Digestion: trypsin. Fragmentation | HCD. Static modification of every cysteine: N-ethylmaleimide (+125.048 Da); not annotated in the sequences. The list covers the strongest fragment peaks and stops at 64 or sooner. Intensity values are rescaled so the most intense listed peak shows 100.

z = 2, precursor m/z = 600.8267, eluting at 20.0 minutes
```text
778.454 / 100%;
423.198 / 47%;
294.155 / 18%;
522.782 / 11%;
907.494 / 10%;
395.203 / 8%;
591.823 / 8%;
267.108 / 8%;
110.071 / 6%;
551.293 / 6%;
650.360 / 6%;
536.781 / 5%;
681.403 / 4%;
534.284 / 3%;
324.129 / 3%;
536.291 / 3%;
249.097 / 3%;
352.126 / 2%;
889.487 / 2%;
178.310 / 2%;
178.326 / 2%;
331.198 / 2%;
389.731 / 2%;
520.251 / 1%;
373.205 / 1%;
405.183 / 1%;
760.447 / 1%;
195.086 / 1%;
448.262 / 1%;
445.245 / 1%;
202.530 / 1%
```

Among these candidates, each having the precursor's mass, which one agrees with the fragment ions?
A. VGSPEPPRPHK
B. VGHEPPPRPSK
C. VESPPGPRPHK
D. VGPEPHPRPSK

Answer: B

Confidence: confident, 99%
Marked peaks: 110.071: imm H, 195.086: internal-GH, 249.097: internal-HE-18, 267.108: internal-HE, 294.155: b3, 324.129: internal-GHE, 331.198: y3, 389.731: y7^2, 395.203: a4, 405.183: b4-18, 423.198: b4, 445.245: y8-18^2, 448.262: internal-PPPR, 520.251: b5, 522.782: y9^2, 551.293: y10^2, 591.823: prec-18^2, 681.403: y6, 760.447: y7-18, 778.454: y7, 889.487: y8-18, 907.494: y8